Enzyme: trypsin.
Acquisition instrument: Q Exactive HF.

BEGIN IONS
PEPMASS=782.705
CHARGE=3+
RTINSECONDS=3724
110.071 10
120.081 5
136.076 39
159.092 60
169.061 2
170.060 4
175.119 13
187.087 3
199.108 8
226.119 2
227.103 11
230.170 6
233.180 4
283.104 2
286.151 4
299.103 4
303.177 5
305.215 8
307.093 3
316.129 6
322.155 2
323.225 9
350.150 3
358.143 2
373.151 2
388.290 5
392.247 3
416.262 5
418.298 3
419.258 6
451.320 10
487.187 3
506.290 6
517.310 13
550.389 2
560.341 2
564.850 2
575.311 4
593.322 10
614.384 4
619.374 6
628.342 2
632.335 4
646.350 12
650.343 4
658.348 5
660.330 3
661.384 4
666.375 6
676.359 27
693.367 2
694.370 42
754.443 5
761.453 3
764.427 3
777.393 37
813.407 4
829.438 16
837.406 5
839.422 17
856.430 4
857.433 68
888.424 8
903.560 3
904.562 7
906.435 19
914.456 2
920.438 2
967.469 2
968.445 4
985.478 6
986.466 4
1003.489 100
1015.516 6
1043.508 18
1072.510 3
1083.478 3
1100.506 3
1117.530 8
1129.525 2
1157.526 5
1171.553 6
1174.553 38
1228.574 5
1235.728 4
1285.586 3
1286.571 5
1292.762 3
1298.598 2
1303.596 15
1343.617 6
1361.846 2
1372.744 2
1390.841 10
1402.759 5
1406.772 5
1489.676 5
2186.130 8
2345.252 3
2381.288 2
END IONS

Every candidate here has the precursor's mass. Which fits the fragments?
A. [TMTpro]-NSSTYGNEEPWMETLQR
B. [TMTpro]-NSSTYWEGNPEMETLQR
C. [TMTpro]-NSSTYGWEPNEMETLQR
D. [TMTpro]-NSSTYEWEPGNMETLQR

Answer: B
Per candidate, the matched b and y ions number 15 for A, 19 for B, 15 for C and 14 for D.

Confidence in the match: high, 99%
Identified fragments: y1 = 175.119; y2 = 303.177; y3 = 416.262; y4 = 517.310; y5 = 646.350; y6 = 777.393; y7 = 906.435; y8 = 1003.489; y9 = 1117.530; y10 = 1174.553; y11 = 1303.596; y12 = 1489.676; b1 = 419.258; b2 = 506.290; b3 = 593.322; b4 = 694.370; b5 = 857.433; b6 = 1043.508; b9 = 1343.617; y2-17 = 286.151; y5-18 = 628.342; y7-18 = 888.424; y8-18 = 985.478; y8-17 = 986.466; y9-17 = 1100.506; y10-17 = 1157.526; y11-18 = 1285.586; y11-17 = 1286.571; b3-18 = 575.311; b4-18 = 676.359; b5-18 = 839.422; a4 = 666.375; a5 = 829.438; a6 = 1015.516; int. PE-28 = 199.108; int. PE = 227.103; int. WE = 316.129; int. YW-28 = 322.155; int. YW = 350.150; int. PEM = 358.143; int. WEG = 373.151; int. PEME = 487.187; imm Y = 136.076; imm W = 159.092; tag ion = 305.215